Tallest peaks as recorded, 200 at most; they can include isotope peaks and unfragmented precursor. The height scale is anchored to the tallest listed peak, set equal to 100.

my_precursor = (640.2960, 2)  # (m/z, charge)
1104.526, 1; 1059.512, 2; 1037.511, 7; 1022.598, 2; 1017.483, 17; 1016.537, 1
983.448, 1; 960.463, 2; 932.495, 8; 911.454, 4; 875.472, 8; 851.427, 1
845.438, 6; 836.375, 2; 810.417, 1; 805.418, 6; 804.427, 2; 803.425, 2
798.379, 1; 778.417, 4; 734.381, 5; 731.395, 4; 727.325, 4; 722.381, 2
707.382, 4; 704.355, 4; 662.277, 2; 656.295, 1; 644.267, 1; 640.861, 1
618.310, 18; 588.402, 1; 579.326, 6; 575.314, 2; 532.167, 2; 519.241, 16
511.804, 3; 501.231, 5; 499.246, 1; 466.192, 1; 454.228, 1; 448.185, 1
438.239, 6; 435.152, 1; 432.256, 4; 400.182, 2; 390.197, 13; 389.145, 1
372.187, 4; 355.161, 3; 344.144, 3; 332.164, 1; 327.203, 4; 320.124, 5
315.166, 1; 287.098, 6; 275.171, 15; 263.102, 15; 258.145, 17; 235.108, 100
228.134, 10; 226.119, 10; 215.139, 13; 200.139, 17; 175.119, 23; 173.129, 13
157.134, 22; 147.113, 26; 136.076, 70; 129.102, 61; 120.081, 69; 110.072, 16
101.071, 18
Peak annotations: imm Q = 101.071, imm F = 120.081, y1-H2O = 129.102, y1 = 147.113, internal-NL-CO = 200.139, internal-NL = 228.134, a2 = 235.108, y2-NH3 = 258.145, b2 = 263.102, y2 = 275.171, internal-GDN = 287.098, b3 = 320.124, internal-NLV = 327.203, internal-VED = 344.144, y3-H2O = 372.187, y3 = 390.197, internal-GDNL = 400.182, b4 = 435.152, y4-H2O = 501.231, y4 = 519.241, b5-NH3 = 532.167, y5 = 618.310, b6-H2O = 644.267, b6 = 662.277, y6 = 731.395, y7 = 845.438, y8 = 960.463, y9 = 1017.483
Interpretation: DFGDNLVEDQK
Conf.: secure, 99%
Calculated mass: 1278.5728 Da; Error: +3.6 ppm; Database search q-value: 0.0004

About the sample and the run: The proteins underwent trypsin digestion. Source instrument: Q Exactive HF.